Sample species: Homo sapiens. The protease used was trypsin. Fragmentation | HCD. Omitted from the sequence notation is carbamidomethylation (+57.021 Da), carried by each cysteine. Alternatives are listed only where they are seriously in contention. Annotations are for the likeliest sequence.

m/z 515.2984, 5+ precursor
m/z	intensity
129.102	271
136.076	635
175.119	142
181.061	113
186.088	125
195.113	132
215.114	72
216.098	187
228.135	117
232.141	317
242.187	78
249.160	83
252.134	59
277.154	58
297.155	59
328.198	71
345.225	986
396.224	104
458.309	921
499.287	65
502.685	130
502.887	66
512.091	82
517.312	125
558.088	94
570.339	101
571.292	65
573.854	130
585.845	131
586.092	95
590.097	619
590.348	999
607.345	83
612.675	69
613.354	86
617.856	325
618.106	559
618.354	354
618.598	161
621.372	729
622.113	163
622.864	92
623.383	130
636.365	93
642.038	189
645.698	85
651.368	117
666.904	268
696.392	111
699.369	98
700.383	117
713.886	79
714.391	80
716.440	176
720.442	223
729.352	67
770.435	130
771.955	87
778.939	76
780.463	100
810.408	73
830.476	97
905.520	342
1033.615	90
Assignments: 175.119 = y1 +R; 232.141 = y2 +G; 345.225 = y3 +L; 458.309 = y4 +I; 621.372 = y5 +Y; 720.442 = y6 +V; 905.520 = y8 +GQ; 1033.615 = y9 +K; 517.312 = y9 2+; 573.854 = y10 2+ +L; 623.383 = y11 2+ +V; 666.904 = y12 2+ +S; 716.440 = y13 2+ +V; 780.463 = y14 2+ +Q; 216.098 = b2 +SQ; 729.352 = b6; 713.886 = b13 2+; 770.435 = b14 2+ +L; 651.368 = b18 3+; 215.114 = y2-NH3; 328.198 = y3-NH3; 771.955 = y14-NH3 2+; 186.088 = int(GQ); 228.135 = int(VQ); 242.187 = int(LK); 249.160 = int(YI-CO); 277.154 = int(YI); 136.076 = immonium Y; 714.391 = b13 2+ 13C
Match: SQERVEGKVQVSVLKGQVYILGR
How sure: firm, 99%
Source protein: Argininosuccinate synthase (ASS1, P00966) | Neutral mass: 2571.456 Da